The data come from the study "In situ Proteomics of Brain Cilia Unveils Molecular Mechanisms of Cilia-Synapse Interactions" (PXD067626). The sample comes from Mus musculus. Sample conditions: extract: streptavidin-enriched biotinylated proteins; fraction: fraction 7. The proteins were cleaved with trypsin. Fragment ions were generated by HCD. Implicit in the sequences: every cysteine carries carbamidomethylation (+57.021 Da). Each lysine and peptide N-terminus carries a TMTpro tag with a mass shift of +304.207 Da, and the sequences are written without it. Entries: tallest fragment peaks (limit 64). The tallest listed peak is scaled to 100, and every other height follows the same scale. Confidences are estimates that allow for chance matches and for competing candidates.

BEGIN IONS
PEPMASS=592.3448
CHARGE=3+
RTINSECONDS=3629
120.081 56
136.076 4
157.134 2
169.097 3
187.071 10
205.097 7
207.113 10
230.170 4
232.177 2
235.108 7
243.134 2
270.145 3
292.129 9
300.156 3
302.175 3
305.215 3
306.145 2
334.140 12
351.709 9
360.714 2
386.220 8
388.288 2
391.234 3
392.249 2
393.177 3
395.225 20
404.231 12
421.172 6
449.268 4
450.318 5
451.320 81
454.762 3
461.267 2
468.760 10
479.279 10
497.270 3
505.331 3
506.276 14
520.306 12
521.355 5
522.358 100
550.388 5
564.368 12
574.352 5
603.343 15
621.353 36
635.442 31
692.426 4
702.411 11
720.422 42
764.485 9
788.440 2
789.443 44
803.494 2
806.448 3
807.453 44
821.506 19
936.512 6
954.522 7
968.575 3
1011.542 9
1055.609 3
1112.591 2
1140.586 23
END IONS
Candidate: GSATVSFGELAK, probability 0.99
Chemical formula: C67[13C]14H133N15[15N]4O24
Error: +0.2 ppm
Explained intensity: 79%
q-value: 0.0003
Protein's organism: Mus musculus
Fragment matches:
  120.081 Imm-F
  187.071 internal-GE
  205.097 internal-FG
  207.113 internal-SF-CO
  235.108 internal-SF
  243.134 internal-EL
  292.129 internal-SFG
  300.156 internal-GEL
  305.215 tag ion
  334.140 internal-FGE
  421.172 internal-SFGE
  449.268 b2
  451.320 y1
  505.331 y2-NH3
  520.306 b3
  522.358 y2
  603.343 b4-H2O
  621.353 b4
  635.442 y3
  692.426 a5
  702.411 b5-H2O
  720.422 b5
  764.485 y4
  789.443 b6-H2O
  803.494 y5-H2O
  807.453 b6
  821.506 y5
  936.512 b7-H2O
  954.522 b7
  968.575 y6
  1011.542 b8
  1055.609 y7
  1112.591 a9
  1140.586 b9